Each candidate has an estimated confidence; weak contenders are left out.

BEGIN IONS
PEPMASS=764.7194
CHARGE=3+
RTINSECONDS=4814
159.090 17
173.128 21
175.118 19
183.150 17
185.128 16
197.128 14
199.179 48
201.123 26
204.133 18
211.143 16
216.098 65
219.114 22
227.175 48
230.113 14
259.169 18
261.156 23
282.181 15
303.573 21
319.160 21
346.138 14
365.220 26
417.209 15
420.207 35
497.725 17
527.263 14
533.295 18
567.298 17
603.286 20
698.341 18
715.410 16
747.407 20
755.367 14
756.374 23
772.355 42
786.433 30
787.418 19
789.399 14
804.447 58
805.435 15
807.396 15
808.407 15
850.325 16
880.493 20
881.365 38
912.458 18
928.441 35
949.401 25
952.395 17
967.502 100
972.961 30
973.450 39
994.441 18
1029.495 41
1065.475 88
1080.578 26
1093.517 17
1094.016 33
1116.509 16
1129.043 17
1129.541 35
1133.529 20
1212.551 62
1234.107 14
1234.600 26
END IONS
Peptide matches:
- ISHPDSEDLAFLYGTILTDGK 99%
Formula: C103H158N24O35
Calculated monoisotopic mass: 2291.1321 Da
Mass error: +1.8 ppm
Explained intensity: 35%
Organism: Bos taurus
Measured neutral mass: 2291.136 Da
Peak annotations: 173.128 [a2+], 201.123 [b2+], 204.133 [y2+], 319.160 [y3+], 420.207 [y4+], 497.725 [b9++], 533.295 [y5+], 786.433 [y8-H2O+], 787.418 [y8-NH3+], 804.447 [y8+], 881.365 [b8+], 967.502 [y9+], 994.441 [b9+], 1065.475 [b10+], 1080.578 [y10+], 1212.551 [b11+]

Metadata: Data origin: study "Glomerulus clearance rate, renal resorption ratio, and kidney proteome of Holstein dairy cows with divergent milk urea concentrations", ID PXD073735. Sampled organism(s): Bos taurus. Recorded for this sample: strain: German Holstein; material: kidney cortex and medulla; medium: total mixed ration, 15% crude protein. Digestion was done with trypsin. MS/MS acquired on Q Exactive HF.